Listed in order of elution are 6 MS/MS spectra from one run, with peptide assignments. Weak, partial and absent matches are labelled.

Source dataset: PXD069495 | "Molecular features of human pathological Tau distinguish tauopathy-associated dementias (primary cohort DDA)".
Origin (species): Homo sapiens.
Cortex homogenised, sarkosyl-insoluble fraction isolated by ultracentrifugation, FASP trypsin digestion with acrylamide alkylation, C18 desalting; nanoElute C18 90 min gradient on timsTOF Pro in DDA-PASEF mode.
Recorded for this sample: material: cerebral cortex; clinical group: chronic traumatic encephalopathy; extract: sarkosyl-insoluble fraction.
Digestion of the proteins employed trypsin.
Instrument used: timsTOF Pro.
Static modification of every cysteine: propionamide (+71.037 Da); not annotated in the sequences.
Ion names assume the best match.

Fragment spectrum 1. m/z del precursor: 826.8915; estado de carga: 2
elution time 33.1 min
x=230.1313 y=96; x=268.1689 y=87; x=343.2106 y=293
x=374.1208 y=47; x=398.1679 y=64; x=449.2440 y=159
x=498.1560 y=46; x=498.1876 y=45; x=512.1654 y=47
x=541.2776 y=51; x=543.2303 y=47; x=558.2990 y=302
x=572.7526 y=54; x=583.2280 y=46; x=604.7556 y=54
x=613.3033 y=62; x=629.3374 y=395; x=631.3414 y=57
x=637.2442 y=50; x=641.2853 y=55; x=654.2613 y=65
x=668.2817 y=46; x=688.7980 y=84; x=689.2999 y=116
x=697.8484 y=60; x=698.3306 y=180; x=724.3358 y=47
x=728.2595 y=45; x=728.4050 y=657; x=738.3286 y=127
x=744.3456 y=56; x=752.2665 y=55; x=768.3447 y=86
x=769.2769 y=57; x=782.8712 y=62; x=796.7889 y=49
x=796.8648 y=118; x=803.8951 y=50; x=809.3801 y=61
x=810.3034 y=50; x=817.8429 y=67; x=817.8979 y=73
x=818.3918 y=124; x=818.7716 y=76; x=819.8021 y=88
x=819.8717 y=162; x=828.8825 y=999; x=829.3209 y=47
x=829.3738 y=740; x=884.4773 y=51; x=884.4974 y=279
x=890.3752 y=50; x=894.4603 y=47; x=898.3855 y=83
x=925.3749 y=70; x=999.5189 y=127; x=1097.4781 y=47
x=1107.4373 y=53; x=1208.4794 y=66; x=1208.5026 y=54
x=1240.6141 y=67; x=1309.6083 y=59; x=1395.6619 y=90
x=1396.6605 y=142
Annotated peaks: 343.2106 [y3+], 558.2990 [y5+], 629.3374 [y6+], 728.4050 [y7+], 884.4974 [y9+], 999.5189 [y10+], 1395.6619 [y14+], 698.3306 [y14++], 543.2303 [b5+], 654.2613 [b6+], 925.3749 [b9+], 541.2776 [y5-NH3+], 782.8712 [y15-NH3++], 637.2442 [b6-NH3+], 752.2665 [b7-NH3+], 230.1313 [a2+], 817.8979 [precursor-H2O++], 1396.6605 [y14+ M+1]
Putative IDs:
#1 AWGNNQ(-17.03)DGVVASQPAR - 30%
#2 none of these - 70%

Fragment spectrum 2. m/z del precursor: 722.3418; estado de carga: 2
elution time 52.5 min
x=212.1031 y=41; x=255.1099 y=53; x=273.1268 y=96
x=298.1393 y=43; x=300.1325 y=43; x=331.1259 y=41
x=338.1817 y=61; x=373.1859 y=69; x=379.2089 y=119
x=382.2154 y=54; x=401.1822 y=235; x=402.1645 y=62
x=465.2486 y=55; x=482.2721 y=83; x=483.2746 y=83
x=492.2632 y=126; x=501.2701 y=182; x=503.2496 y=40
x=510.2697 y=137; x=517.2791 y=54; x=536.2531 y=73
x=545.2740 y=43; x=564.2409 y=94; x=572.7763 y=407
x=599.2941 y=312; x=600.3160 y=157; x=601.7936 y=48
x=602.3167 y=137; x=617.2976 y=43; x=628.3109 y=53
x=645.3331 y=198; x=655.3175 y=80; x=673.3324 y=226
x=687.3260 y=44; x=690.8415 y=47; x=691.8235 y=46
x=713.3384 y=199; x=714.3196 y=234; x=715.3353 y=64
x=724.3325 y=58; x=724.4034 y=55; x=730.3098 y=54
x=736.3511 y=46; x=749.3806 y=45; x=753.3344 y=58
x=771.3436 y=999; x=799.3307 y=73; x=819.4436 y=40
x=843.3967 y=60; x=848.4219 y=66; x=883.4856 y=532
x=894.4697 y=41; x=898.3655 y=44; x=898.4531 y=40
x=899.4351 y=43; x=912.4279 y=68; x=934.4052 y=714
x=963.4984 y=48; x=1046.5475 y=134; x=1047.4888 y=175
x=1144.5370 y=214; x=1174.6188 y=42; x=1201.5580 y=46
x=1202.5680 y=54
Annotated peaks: 379.2089 [y3+], 599.2941 [y5+], 714.3196 [y6+], 771.3436 [y7+], 934.4052 [y8+], 1047.4888 [y9+], 1144.5370 [y10+], 572.7763 [y10++], 1201.5580 [y11+], 300.1325 [b5+], 510.2697 [b7+], 673.3324 [b8+], 753.3344 [y7-H2O+], 492.2632 [b7-H2O+], 655.3175 [b8-H2O+], 482.2721 [a7+], 645.3331 [a8+], 713.3384 [precursor-H2O++], 212.1031 [internal GGP], 1202.5680 [y11+ M+1]
Putative IDs:
#1 AGGGGPLYGDGYGFR - 99%
Precursor error: +7.7 ppm; Share of listed intensity explained: 56%; Bonds covered: 8 of 14; Protein: SRC kinase signaling inhibitor 1 (SRCIN1, Q9C0H9)

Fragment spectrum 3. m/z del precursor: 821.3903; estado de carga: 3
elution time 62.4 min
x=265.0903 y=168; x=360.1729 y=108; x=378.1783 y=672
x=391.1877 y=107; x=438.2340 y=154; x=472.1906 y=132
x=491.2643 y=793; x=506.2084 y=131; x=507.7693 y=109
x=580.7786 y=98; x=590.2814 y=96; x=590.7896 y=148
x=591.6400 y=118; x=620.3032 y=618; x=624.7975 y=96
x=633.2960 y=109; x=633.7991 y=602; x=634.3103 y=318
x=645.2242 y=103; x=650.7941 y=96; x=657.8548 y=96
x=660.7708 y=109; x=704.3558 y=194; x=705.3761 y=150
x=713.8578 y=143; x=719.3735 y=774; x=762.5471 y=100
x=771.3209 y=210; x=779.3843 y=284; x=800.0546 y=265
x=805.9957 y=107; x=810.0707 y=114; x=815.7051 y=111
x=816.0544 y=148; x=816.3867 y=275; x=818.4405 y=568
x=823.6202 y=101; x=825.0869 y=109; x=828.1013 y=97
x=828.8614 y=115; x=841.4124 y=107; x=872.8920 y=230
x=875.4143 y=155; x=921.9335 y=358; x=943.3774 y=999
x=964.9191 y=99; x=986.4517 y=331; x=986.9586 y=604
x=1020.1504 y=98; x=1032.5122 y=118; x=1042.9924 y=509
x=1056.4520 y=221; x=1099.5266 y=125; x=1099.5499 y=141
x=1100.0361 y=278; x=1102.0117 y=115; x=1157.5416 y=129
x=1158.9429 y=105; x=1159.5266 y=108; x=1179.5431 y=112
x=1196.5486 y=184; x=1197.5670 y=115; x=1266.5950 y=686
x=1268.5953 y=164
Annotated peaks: 391.1877 [y3+], 506.2084 [y4+], 771.3209 [y6+], 943.3774 [y8+], 472.1906 [y8++], 1056.4520 [y9+], 1266.5950 [y11+], 633.7991 [y11++], 828.8614 [y15++], 1196.5486 [b11+], 624.7975 [y11-H2O++], 815.7051 [precursor-NH3+++]
Putative IDs:
#1 DHIIEVVGS(+27.99)SMPLIGDHQDEDK - 20%
#2 DHIIEVVGSS(+27.99)MPLIGDHQDEDK - 20%
#3 none of these - 60%
The site of the modification is ambiguous.

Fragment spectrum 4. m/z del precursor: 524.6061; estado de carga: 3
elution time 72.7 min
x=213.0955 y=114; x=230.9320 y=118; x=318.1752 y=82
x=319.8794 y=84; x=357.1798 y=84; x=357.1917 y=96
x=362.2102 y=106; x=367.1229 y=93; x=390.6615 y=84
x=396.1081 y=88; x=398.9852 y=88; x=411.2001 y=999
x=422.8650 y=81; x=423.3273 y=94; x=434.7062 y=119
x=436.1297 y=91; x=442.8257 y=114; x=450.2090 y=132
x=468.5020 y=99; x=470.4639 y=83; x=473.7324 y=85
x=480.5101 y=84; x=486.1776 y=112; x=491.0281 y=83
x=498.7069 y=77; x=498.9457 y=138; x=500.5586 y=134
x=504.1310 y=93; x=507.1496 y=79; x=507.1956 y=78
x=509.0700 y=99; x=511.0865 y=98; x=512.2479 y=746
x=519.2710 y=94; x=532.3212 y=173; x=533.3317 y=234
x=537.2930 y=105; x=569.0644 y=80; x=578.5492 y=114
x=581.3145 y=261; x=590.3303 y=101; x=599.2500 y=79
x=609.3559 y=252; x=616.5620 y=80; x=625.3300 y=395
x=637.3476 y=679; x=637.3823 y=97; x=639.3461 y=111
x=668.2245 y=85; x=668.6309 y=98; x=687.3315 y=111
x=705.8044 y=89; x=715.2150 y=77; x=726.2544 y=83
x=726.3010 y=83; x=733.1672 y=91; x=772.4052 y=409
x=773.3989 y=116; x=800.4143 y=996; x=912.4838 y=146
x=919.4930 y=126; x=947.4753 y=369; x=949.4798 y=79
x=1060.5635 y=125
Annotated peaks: 213.0955 [y2+], 411.2001 [y4+], 512.2479 [y5+], 625.3300 [y6+], 772.4052 [y7+], 637.3476 [b5+], 800.4143 [b6+], 947.4753 [b7+], 1060.5635 [b8+], 581.3145 [b9++], 609.3559 [a5+], 919.4930 [a7+], 357.1798 [internal TPTG], 362.2102 [internal FIT]
Putative IDs:
#1 IHVCLYFITPTGH - 99%
Precursor error: -0.1 ppm; Share of listed intensity explained: 53%; Bonds covered: 6 of 12; Protein: Septin-8 (SEPTIN8, Q92599)

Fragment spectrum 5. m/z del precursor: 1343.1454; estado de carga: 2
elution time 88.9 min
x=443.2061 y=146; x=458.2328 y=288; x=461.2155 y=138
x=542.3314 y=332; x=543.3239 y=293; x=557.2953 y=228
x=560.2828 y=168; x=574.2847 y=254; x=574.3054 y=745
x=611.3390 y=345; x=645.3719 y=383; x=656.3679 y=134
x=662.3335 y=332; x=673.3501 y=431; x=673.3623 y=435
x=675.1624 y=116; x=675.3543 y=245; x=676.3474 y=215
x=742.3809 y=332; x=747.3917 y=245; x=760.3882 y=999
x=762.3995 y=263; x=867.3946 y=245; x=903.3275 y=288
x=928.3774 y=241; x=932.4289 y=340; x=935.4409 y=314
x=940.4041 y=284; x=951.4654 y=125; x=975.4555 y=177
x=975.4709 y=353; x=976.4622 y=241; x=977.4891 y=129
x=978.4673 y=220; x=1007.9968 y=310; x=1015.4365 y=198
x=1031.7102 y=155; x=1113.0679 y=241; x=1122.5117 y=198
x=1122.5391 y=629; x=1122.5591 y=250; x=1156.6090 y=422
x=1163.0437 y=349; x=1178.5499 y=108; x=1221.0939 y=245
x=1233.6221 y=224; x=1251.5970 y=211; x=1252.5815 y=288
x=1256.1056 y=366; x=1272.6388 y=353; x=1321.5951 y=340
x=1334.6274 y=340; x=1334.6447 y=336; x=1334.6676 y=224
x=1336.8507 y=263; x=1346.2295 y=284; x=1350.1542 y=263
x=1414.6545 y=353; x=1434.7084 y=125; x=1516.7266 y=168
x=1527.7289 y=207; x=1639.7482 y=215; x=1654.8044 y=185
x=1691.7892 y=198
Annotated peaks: 662.3335 [y6+], 975.4555 [y9+], 1122.5391 [y10+], 1251.5970 [y11+], 1414.6545 [y12+], 1527.7289 [y13+], 1113.0679 [y20++], 1221.0939 [y22++], 461.2155 [b4+], 574.2847 [b5+], 673.3623 [b6+], 760.3882 [b7+], 1434.7084 [b13+], 742.3809 [b7-H2O+], 645.3719 [a6+], 1334.6447 [precursor-NH3++]
Putative IDs:
#1 LMSELVSNGVQIYQ(+0.98)FPTDDDTIAK - 70%
#2 LMSELVSN(+0.98)GVQIYQFPTDDDTIAK - 20%
The site of the modification is ambiguous.
Protein: Septin-10 (SEPTIN10, Q9P0V9)

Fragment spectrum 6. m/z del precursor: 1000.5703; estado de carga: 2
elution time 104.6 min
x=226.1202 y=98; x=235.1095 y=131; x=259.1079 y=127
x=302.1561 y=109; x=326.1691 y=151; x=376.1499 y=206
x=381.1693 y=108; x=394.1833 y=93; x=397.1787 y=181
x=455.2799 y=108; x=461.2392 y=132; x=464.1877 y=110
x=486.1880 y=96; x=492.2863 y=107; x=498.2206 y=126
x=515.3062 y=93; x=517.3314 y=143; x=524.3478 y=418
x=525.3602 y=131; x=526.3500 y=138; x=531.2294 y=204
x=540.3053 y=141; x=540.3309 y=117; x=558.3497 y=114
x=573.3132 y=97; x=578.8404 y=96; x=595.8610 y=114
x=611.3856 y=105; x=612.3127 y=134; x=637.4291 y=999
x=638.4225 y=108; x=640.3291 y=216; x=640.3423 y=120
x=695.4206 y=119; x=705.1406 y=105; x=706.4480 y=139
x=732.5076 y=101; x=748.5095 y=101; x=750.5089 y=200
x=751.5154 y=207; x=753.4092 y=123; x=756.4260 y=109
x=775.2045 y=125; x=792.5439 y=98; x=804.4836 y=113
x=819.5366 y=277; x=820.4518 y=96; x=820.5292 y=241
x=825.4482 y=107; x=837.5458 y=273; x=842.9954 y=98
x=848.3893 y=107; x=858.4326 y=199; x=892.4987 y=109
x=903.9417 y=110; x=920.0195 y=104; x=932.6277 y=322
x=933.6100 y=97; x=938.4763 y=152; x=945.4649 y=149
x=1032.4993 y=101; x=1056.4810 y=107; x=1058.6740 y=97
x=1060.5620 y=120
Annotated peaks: 397.1787 [y4+], 498.2206 [y5+], 524.3478 [b5+], 637.4291 [b6+], 750.5089 [b7+], 837.5458 [b8+], 1032.4993 [y10-H2O+], 732.5076 [b7-H2O+], 819.5366 [b8-H2O+], 932.6277 [b9-H2O+], 326.1691 [internal PDI], 540.3053 [internal PDIIT]
Putative IDs:
#1 LSPILLLSLNPDIITGFSS - 90%
Precursor error: +1.0 ppm; Share of listed intensity explained: 34%; Bonds covered: 6 of 18; Protein: NADH-ubiquinone oxidoreductase chain 4 (MT-ND4, P03905)